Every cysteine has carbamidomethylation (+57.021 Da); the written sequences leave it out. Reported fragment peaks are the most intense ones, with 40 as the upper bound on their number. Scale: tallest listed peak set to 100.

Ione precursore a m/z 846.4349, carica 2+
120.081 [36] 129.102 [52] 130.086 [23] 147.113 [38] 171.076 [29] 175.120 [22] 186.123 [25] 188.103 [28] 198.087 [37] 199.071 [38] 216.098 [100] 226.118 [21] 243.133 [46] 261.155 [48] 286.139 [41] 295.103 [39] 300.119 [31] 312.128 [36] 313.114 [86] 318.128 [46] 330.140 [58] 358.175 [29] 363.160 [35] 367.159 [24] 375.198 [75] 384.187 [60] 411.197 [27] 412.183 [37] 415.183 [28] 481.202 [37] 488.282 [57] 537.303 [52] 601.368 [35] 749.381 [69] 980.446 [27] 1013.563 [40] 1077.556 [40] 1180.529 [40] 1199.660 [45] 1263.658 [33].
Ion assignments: {"b2": 216.098, "b3-NH3": 313.114, "y3": 375.198, "b3": 330.140, "y4": 488.282, "y1-H2O": 129.102, "y2": 261.155, "y11-CH4SO": 1199.660, "y9": 1077.556, "y9-CH4SO": 1013.563, "y1": 147.113, "b2-NH3": 199.071, "b2-H2O": 198.087, "b4-NH3": 412.183, "b3-H2O": 312.128, "y5": 601.368, "y11": 1263.658, "y3-NH3": 358.175, "a2": 188.103, "b4-H2O": 411.197, "y1-NH3": 130.086}
Top hit: QSNVSVTDM(ox)LLLNNK
Probability: 99%
Modifications: oxidation on M9; Theoretical neutral mass: 1690.8560 Da; Precursor mass error: -0.4 ppm; Bond coverage: 9 of 14; Neutral mass: 1690.855 Da; Order taken from the database: Q1-S2, S5-V6, T7-L10

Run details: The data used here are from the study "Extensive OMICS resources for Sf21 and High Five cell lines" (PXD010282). The study's record names Spodoptera frugiperda and Trichoplusia ni. Sample conditions: strain: Sf21; material: cells; extract: tryptic peptides, high pH reversed-phase prefractionated; method: MaxQuant Andromeda peak list, HCD FTMS. Proteolysis: trypsin. Peaks come from MaxQuant's processed lists, in which most multiply charged fragments are given as 1+.